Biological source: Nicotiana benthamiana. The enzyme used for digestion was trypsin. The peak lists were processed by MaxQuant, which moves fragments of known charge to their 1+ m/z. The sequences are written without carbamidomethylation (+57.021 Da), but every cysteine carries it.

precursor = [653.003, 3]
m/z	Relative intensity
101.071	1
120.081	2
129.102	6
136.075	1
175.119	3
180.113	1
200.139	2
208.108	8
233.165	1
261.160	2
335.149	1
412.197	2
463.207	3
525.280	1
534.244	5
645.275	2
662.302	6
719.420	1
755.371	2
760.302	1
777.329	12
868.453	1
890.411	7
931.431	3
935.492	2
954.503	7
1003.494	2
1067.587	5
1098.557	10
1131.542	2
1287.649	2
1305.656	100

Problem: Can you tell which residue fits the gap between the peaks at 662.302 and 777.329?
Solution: The residue mass of aspartate (D) is 115.027, which matches the gap of 115.027.

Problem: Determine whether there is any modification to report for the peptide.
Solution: No, there is none to report.

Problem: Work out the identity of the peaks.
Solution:
175.119  y1 +R
335.149  y2 +C
463.207  y3 +Q
534.244  y4 +A
662.302  y5 +Q
777.329  y6 +D
890.411  y7 +L
1003.494  y8 +I
200.139  b2 +AK
954.503  b8
1067.587  b9 +I
645.275  y5-NH3
760.302  y6-NH3
412.197  int(PWQ)
525.280  int(PWQL)
755.371  int(PWQLTE)
101.071  Q immonium

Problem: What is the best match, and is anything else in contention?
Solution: AKPWQLTEILDQAQCR, probability 99%

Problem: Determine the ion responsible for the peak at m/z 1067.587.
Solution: The ion b9 gives the peak at m/z 1067.587; it corresponds to the first 9 residues (AKPWQLTEI), charge 1+.

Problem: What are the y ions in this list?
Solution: y1, y2, y3, y4, y5, y6, y7 and y8.